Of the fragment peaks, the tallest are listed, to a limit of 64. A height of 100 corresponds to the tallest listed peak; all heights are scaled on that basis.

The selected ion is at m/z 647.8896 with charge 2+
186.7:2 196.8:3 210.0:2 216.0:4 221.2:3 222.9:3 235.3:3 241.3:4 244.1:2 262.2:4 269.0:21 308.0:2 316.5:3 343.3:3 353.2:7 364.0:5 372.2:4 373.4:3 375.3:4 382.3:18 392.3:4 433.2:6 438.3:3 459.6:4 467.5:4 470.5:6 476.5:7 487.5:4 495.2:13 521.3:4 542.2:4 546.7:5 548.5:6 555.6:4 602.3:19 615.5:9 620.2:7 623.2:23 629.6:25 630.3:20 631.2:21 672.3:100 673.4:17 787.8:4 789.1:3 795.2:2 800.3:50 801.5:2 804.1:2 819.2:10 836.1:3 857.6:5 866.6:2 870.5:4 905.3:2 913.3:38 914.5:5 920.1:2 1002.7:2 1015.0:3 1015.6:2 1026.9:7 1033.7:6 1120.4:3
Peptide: [Delta:H(2)C(2)]-ELLLQPVTISR - 85%
Modified residues: an acetaldehyde adduct on the N-terminus | Calculated monoisotopic mass: 1293.7656 Da | Source protein: Actin-related protein 2/3 complex subunit 4 (ARPC4, P59998) | Residues: 45-55 | Organism: Homo sapiens | Stretches of unproven order: E1-L2, P6-V7
Peak labels: 244.1 (y2-H2O), 262.2 (y2), 269.0 (b2), 364.0 (b3-H2O), 375.3 (y3), 382.3 (b3), 495.2 (b4), 623.2 (b5), 672.3 (y6), 673.4 (y6 13C), 800.3 (y7), 819.2 (b7), 913.3 (y8), 914.5 (y8 13C), 1015.6 (b9-H2O), 1033.7 (b9), 1120.4 (b10)

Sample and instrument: Organism(s): Homo sapiens. Sample details: strain: MCF-7; material: cells; extract: immunoprecipitate, in-gel trypsin digest. For digestion, trypsin was used. Fragment m/z values are accurate only to about 0.5.